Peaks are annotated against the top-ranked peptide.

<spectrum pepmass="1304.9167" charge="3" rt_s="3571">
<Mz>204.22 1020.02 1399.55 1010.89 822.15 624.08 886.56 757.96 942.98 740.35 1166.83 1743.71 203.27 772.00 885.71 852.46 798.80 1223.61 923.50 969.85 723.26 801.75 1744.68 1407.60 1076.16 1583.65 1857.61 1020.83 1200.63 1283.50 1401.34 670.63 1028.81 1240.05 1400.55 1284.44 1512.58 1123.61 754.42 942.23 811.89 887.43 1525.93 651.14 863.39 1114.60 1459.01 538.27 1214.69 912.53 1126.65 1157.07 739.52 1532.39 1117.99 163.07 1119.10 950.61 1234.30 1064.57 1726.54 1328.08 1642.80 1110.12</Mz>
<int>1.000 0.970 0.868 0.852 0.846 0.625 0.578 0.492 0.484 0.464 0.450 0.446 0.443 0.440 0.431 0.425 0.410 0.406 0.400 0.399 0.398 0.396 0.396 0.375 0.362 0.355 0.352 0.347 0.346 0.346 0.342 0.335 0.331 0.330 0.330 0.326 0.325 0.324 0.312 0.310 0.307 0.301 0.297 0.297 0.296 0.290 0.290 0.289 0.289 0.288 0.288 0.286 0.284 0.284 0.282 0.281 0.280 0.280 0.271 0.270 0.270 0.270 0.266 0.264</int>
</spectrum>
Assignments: y6+ at 739.52 | y7+ +L at 852.46 | y8+ +A at 923.50 | y12+ at 1399.55 | y13+ +L at 1512.58 | y14+ +A at 1583.65 | y15+ +C[Carbamidomethyl] at 1743.71 | y24++ at 1328.08 | b14+ at 1642.80 | b14++ at 822.15 | b15++ +E at 886.56 | b16++ +L at 942.98 | b30++ at 1726.54 | b5-NH3+ at 538.27 | b18-H2O++ at 1020.02 | y27+++ or b18++ at 1028.81 | y12+ isotope at 1400.55 | y15+ isotope at 1744.68
ID: DDKPVN[Deamidated]C[Carbamidomethyl]HQYDGLVELATIC[Carbamidomethyl]ALC[Carbamidomethyl]NDSALDYNEAK 55% or DDKPVNC[Carbamidomethyl]HQ[Deamidated]YDGLVELATIC[Carbamidomethyl]ALC[Carbamidomethyl]NDSALDYNEAK 30% or DDKPVNC[Carbamidomethyl]HQYDGLVELATIC[Carbamidomethyl]ALC[Carbamidomethyl]NDSALDYNEAK via the M+1 peak 10%
Protein: Sarcoplasmic/endoplasmic reticulum calcium ATPase 2 (ATP2A2, P16615)
Position in protein: 398-431
Species: Homo sapiens
Observed mass: 3911.728 Da

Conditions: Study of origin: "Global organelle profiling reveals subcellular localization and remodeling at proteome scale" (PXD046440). Species listed for the study: Homo sapiens and Human coronavirus OC43. Recorded for this sample: strain: HEK293; material: cells. Proteolysis: trypsin. Instrument = Orbitrap Fusion Lumos; fragmentation = HCD. Fragment tolerance: 0.5 m/z.